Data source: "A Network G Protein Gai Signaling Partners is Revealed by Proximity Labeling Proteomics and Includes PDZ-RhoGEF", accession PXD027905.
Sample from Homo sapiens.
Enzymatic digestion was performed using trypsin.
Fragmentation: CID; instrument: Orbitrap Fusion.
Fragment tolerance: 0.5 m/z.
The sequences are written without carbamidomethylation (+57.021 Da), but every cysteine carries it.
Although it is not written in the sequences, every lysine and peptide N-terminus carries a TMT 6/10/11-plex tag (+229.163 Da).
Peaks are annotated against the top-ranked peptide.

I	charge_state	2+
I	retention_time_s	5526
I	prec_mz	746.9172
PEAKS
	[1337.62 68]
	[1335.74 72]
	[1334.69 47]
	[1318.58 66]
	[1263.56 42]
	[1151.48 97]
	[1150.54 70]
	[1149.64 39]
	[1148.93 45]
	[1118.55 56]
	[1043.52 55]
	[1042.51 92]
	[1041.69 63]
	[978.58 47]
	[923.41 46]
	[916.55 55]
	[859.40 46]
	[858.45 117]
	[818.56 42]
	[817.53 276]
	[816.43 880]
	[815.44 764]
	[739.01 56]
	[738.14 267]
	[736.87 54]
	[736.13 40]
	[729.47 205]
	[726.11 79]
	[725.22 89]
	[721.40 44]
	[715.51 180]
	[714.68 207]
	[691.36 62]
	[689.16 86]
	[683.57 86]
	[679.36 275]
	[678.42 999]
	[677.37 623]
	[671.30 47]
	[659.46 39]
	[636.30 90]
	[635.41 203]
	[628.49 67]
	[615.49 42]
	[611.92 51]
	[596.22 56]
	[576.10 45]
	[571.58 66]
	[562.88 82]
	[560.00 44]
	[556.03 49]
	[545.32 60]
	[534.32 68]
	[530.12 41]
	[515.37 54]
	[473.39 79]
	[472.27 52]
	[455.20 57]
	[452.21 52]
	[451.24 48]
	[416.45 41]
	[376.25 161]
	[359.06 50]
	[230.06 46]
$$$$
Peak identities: 376.25 is y1+, 635.41 is y4+, 978.58 is y7+, 515.37 is b3+, 628.49 is b4+, 858.45 is b6+, 725.22 is b5-H2O+, 738.14 is parent-H2O++, 636.30 is y4+ M+1, 859.40 is b6+ M+1
Peptide call: DAVLDDSTAK, fairly confident
Formula: C58[13C]8H111N13[15N]2O23
Calculated mass: 1491.8186 Da
Error: +0.8 ppm
Explained intensity: 14%
Backbone bonds with an ion: 4 of 9
Taxon: Homo sapiens
Observed mass: 1491.820 Da
Order not shown by the fragments: D1-V3, S7-A9